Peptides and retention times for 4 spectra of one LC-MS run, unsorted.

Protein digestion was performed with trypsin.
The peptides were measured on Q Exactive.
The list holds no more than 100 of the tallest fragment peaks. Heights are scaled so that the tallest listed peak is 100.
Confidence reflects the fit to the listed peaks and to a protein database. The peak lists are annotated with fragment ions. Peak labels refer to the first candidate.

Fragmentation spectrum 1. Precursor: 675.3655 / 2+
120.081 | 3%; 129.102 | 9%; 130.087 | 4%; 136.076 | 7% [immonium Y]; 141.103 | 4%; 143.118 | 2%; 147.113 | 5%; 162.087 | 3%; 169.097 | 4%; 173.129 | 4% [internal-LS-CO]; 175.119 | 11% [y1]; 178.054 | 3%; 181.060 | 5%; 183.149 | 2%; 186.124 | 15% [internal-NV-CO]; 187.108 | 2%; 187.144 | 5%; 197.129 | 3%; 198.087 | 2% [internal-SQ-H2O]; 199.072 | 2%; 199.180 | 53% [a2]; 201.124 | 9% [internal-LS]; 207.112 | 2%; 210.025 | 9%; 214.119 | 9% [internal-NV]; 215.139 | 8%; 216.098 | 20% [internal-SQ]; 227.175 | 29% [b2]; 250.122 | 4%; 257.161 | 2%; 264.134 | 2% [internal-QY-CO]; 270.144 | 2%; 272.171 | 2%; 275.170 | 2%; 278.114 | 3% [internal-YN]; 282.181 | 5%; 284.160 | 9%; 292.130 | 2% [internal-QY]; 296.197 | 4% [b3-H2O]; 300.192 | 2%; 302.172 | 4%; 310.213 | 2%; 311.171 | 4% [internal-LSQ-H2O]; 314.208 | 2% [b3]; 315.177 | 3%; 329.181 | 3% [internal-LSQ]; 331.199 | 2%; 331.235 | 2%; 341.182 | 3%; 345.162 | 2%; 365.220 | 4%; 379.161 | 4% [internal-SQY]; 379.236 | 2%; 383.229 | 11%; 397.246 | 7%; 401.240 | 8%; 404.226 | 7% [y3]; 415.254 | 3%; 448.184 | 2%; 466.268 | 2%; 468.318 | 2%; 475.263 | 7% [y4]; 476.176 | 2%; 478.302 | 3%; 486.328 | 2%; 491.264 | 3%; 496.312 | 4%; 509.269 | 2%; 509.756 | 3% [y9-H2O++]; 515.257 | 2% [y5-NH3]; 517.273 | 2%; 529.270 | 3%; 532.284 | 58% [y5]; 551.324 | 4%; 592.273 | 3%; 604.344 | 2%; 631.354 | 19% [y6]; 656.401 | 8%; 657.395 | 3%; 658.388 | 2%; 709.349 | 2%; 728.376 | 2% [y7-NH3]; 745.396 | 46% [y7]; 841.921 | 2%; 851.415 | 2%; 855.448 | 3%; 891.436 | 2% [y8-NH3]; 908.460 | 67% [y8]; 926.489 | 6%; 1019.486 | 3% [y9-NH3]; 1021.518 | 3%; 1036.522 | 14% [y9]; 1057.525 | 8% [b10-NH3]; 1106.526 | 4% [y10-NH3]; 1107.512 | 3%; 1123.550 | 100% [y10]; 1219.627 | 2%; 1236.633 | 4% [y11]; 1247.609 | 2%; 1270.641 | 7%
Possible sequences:
* ILSQYNVGAQTR, 99%
Eluted at 27.7 min

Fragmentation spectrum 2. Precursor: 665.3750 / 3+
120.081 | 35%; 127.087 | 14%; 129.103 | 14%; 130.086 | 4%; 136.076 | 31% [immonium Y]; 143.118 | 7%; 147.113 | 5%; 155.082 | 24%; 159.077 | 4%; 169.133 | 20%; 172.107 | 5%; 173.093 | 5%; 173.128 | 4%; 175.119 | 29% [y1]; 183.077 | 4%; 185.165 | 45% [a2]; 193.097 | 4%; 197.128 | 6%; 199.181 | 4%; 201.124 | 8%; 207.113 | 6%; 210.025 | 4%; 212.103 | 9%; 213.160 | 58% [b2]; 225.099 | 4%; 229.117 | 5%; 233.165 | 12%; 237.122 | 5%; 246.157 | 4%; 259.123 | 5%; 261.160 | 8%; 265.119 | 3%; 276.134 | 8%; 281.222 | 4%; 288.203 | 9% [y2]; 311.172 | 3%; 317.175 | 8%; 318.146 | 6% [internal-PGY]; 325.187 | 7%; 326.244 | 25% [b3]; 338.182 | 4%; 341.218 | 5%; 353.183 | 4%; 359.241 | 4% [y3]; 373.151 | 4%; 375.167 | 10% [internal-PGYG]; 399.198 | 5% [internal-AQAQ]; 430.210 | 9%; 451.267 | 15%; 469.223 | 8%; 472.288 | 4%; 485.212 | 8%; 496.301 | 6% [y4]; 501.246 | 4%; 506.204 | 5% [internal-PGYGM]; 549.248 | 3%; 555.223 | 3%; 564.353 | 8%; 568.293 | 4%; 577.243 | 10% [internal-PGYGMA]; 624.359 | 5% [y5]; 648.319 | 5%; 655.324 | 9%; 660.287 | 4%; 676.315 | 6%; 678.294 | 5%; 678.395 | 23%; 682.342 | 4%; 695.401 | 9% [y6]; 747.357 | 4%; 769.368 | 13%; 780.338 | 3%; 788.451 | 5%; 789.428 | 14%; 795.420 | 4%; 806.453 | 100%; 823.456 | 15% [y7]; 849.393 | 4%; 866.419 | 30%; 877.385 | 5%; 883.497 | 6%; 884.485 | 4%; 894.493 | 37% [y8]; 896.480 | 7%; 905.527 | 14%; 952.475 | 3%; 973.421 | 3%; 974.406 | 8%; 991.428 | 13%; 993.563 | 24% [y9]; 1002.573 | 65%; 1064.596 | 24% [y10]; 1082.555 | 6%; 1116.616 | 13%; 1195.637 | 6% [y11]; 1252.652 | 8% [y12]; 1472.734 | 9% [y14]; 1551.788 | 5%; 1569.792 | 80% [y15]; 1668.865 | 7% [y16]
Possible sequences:
* VIIVPGYGMAVAQAQHALR, 99%
Eluted at 66.9 min

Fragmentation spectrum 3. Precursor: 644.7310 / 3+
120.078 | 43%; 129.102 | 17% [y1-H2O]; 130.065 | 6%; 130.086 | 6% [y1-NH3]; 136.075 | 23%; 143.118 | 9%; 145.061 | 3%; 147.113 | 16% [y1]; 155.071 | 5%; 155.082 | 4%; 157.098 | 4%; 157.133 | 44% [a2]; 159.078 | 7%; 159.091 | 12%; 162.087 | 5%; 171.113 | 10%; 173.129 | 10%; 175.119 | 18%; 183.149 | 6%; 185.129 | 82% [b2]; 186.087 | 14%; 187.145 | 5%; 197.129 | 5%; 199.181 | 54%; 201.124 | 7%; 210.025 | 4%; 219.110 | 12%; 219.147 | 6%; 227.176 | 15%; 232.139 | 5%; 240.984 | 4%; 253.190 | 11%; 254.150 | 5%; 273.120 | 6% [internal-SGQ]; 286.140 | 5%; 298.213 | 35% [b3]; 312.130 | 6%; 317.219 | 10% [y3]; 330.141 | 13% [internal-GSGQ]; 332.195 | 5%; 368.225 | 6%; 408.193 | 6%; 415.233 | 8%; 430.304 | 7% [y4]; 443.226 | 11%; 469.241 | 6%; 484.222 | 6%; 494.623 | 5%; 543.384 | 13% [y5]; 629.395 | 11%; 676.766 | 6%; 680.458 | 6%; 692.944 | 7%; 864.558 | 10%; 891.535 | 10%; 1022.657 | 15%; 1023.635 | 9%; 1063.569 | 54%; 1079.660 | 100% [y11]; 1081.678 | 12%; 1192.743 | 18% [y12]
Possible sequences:
* IALIGSGQIGGTLAHLIGLK, 99%
Eluted at 95.2 min

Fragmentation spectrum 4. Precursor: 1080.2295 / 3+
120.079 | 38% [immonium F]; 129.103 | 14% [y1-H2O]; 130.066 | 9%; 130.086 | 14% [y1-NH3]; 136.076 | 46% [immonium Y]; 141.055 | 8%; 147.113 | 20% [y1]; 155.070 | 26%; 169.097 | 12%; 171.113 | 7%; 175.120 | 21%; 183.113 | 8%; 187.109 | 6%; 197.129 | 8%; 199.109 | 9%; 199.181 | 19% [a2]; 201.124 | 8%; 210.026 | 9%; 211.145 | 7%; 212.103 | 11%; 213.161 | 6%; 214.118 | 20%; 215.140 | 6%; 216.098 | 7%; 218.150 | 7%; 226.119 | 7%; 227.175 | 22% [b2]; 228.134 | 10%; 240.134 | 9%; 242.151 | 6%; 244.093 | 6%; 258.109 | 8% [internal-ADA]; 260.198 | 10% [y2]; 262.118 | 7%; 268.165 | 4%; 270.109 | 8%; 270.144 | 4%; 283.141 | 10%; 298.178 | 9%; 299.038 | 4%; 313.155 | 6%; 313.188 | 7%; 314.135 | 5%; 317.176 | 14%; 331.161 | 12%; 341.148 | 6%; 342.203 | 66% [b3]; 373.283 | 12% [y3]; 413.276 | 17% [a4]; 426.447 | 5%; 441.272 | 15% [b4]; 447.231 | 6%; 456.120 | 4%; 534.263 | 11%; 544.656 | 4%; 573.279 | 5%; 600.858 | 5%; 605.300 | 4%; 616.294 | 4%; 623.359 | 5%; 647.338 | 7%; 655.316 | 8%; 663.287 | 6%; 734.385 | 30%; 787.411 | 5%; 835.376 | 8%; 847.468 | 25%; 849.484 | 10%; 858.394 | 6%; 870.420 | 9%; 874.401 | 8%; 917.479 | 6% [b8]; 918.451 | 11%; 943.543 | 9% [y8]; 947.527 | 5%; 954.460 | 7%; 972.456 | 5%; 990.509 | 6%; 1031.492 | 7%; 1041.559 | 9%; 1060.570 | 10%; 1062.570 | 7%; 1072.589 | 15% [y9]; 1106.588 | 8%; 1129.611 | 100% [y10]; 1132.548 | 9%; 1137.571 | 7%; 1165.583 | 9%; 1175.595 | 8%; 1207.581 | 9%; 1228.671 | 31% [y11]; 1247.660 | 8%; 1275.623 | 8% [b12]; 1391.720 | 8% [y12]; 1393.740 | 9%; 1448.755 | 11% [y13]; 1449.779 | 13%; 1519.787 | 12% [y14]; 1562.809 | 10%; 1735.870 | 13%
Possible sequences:
* ILDVPFTMADATTLTEAGYVGEDVENIILK, 99%
Eluted at 103.9 min